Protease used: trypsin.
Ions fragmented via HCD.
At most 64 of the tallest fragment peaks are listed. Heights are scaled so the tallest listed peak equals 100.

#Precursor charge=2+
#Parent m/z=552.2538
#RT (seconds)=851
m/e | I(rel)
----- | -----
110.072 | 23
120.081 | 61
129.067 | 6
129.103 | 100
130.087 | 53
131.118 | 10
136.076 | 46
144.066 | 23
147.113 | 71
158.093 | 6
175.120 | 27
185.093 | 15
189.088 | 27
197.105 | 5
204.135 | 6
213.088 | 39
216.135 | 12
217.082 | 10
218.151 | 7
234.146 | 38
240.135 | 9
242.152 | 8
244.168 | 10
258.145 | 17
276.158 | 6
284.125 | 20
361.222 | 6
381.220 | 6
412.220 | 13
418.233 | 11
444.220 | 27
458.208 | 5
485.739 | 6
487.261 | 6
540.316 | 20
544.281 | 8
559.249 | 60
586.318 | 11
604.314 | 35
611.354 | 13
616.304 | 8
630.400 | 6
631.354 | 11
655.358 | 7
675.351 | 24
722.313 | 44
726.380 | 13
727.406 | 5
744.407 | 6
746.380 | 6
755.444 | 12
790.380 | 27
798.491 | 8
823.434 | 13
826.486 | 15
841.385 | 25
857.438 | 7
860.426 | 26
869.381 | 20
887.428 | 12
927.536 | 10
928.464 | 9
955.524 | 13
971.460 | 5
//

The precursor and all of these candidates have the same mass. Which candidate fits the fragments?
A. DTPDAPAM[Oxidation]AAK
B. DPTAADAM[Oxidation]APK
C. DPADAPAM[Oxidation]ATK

Selected: A, DTPDAPAM[Oxidation]AAK. Ion types: b and y; matched: 8 for A, 4 for B and 3 for C.

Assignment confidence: very high, 99%
Interpreted peaks: 129.103 y1-H2O, 130.087 y1-NH3, 147.113 y1, 189.088 a2, 217.082 b2, 218.151 y2, 240.135 int(APA), 284.125 int(PDA), 412.220 y9-CH4SO^2, 444.220 y9^2, 458.208 int(PAM[Oxidation]AA), 485.739 y10-H2O^2, 540.316 y6-CH4SO, 604.314 y6, 611.354 y7-CH4SO, 675.351 y7, 726.380 y8-CH4SO, 790.380 y8, 823.434 y9-CH4SO, 887.428 y9, 971.460 y10-NH3